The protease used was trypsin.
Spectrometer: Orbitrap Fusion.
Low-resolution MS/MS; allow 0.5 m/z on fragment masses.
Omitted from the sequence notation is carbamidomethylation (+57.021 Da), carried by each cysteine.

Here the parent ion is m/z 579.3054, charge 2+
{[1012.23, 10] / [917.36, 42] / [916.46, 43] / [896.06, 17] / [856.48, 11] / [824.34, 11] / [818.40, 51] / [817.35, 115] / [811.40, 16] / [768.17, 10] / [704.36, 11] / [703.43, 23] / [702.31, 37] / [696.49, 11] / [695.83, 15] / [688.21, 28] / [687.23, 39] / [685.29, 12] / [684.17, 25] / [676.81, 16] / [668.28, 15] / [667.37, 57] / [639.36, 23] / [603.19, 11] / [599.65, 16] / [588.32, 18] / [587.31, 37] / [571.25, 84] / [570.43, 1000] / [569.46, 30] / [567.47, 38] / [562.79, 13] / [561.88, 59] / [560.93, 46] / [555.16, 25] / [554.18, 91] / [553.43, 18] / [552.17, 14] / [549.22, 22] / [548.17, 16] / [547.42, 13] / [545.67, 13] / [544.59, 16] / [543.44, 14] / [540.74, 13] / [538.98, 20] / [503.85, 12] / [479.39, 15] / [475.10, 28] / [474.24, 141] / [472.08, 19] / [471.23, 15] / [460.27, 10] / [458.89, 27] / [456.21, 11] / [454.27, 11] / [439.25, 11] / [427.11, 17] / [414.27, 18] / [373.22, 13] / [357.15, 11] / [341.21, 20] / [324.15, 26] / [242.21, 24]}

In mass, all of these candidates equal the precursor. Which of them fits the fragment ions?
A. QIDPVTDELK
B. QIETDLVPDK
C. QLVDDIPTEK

It's C: QLVDDIPTEK.

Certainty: 99%
Fragment matches: 474.24 y4, 587.31 y5 +I, 702.31 y6 +D, 817.35 y7 +D, 916.46 y8 +V, 458.89 y8^2, 242.21 b2 +QL, 569.46 y5-18, 324.15 b3-17, 554.18 b5-17, 667.37 b6-17, 570.43 precursor-18^2, 475.10 y4 M+1, 555.16 b5-17 M+1, 588.32 y5 M+1, 668.28 b6-17 M+1, 818.40 y7 M+1